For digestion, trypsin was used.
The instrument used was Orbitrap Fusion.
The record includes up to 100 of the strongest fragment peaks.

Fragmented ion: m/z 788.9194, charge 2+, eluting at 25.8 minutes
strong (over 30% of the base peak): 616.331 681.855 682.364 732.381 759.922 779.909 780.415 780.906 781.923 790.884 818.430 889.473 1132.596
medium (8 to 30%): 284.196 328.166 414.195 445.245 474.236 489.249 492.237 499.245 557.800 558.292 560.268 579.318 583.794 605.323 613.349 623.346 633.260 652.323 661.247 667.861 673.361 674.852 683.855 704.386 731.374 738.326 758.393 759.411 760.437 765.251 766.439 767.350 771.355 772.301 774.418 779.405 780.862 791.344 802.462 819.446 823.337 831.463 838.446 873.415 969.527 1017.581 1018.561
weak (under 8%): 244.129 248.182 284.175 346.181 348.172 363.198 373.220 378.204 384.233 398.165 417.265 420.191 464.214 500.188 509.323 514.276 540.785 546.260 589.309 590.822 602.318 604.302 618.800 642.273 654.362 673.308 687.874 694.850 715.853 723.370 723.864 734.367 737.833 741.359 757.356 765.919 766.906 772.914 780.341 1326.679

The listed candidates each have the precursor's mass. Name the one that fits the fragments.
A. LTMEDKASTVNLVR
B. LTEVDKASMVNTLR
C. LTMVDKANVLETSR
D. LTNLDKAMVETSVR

C
Series b and y, matched ions: 5 for A, 2 for B, 15 for C and 4 for D.

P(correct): 99%
Fragment assignments: y3 (363.198); y4 (492.237); y5 (605.323); y6 (704.386); y7 (818.430); y8 (889.473); y9 (1017.581); y10 (1132.596); y11++ (616.331); y12++ (681.855); y13++ (732.381); b3 (346.181); b4 (445.245); b5 (560.268); b7 (759.411); y4-H2O (474.236); y10-H2O++ (557.800); y10-NH3++ (558.292); y13-H2O++ (723.370); y13-NH3++ (723.864); b3-H2O (328.166); parent-H2O++ (779.909); parent-NH3++ (780.415)